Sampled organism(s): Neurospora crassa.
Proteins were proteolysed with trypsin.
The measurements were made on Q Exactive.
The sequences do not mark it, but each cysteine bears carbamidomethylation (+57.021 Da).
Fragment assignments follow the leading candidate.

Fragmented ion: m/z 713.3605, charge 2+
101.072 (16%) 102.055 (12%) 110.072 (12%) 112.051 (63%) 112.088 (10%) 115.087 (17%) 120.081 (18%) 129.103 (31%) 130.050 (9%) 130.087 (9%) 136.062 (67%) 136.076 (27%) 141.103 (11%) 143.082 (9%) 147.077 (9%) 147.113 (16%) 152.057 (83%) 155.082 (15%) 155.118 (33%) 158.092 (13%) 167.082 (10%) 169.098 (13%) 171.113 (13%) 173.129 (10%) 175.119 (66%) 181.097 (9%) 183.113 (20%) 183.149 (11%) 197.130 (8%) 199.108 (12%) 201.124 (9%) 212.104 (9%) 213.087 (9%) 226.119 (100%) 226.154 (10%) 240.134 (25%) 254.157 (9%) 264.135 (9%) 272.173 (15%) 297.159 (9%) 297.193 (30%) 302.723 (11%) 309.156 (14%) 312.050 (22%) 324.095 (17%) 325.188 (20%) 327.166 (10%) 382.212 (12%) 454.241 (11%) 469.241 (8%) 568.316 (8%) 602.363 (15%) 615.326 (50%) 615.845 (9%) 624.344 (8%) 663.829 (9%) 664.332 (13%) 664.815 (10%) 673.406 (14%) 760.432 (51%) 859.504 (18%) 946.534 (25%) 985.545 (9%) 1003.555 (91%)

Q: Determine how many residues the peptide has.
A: Residues: 14.

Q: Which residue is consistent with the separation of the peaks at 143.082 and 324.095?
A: The step is 181.013; threonine (T) with phosphorylation has residue mass 181.014 and matches it.

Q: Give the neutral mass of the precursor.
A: M = (m/z − 1.00728) × 2 = 1424.706 Da.

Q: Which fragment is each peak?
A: y1+ +R (175.119) | y5+ (602.363) | y6+ +A (673.406) | y7+ +S (760.432) | y8+ +V (859.504) | y9+ +S (946.534) | y10+ +G (1003.555) | b2+ +AA (143.082) | b3+ +T[Phospho] (324.095) | y1-NH3+ (158.092) | y10-H2O+ (985.545) | b3-H3PO4+ (226.119) | b4-H3PO4+ (325.188) | b5-H3PO4+ (382.212) | b6-H3PO4+ (469.241) | b7-H3PO4+ (568.316) | a2+ (115.087) | Imm-Q (101.072) | Imm-R-NH3 (112.088)

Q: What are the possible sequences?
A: AAT[Phospho]VGSVSASVQIR (prob. 99%)

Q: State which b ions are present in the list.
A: b2 and b3.

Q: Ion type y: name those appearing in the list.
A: y1, y5, y6, y7, y8, y9 and y10.

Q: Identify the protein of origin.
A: Nuclear distribution protein nudF-1 (nmp-2, Q7S7L4), residues 453 to 466.

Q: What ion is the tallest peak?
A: Peak m/z 226.119 -> b3-H3PO4+: the first 3 residues (AAT), charge 1+ after loss of phosphoric acid.